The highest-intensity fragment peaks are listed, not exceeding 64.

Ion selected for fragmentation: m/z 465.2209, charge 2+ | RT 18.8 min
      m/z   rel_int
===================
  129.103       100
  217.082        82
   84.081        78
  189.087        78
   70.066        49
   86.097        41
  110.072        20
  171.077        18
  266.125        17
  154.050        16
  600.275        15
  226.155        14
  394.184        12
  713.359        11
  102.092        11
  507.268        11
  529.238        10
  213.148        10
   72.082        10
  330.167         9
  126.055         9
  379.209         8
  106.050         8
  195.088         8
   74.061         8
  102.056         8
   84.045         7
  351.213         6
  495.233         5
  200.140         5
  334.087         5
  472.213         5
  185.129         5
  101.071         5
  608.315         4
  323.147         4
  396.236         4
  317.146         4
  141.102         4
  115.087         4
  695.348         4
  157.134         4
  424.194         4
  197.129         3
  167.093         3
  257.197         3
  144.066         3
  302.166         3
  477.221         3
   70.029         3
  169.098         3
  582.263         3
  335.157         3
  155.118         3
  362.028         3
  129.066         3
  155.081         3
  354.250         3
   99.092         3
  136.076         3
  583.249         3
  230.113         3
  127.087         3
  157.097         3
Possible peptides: {"SELAGHQTS": "99%"}
Monoisotopic mass: 928.4250 Da | Backbone bonds with an ion: 6 of 8 | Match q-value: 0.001 | Neutral mass: 928.427 Da
Peak labels: Imm-T = 74.06 | Imm-E-H2O = 84.05 | Imm-L/I = 86.10 | Imm-Q = 101.07 | Imm-E = 102.06 | y1 = 106.05 | Imm-H = 110.07 | a2 = 189.09 | b2 = 217.08 | int(AGH) = 266.13 | y3-H2O = 317.15 | int(GHQ) = 323.15 | b3 = 330.17 | y3 = 335.16 | int(LAGH) = 379.21 | int(AGHQ) = 394.18 | int(GHQT) = 424.19 | y4 = 472.21 | y5 = 529.24 | y6-H2O = 582.26 | y6-NH3 = 583.25 | y6 = 600.28 | y7-H2O = 695.35 | y7 = 713.36

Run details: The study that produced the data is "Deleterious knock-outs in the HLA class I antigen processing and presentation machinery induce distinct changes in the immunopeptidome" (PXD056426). organism=Homo sapiens. The sample: strain: HAP1; material: cultured cells; extract: HLA class I immunopeptides (W6/32 immunoprecipitation). The spectra come from peptides that were not subjected to protease digestion. The spectra come from Q Exactive HF, and fragmentation was by HCD.